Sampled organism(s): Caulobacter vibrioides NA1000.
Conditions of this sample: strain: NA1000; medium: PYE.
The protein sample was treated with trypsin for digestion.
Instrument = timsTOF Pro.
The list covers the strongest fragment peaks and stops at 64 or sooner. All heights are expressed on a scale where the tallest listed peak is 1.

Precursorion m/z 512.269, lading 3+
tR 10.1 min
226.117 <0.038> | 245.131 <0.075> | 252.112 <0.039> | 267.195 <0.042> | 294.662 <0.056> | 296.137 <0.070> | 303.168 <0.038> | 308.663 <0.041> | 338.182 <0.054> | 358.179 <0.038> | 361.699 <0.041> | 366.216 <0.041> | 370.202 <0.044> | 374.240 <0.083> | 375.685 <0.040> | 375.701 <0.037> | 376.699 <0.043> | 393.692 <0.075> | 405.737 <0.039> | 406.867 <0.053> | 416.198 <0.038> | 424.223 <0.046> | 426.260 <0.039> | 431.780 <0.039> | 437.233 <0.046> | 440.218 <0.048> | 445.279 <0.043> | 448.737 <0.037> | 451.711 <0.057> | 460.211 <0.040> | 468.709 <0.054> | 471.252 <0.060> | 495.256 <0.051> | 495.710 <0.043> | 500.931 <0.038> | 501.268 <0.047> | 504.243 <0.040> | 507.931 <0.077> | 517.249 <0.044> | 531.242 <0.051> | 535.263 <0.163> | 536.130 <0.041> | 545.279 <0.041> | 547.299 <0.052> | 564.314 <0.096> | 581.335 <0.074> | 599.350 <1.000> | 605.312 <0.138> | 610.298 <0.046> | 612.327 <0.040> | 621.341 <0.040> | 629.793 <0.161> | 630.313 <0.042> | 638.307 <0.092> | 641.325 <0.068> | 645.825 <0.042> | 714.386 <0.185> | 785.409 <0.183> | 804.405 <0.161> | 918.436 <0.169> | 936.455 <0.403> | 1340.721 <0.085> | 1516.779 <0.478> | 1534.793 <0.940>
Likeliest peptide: H(cam)TKPTQADPQGGIK, likely; (cam)-HTKPTQADPQGGIK, unlikely
The fragments leave the site open.
Observed mass: 1533.785 Da
Peak annotations, taking the likeliest candidate:
599.350	y6
1534.793	precursor
936.455	b8
714.386	y7
785.409	y8
918.436	b8-H2O
629.793	b12-NH3++
804.405	b7-NH3
605.312	b5-NH3
638.307	b12++
1340.721	y13
374.240	y4
296.137	b2
424.223	b3
517.249	b9++
460.211	b8-NH3++
226.117	int(PQ)
375.701	b6++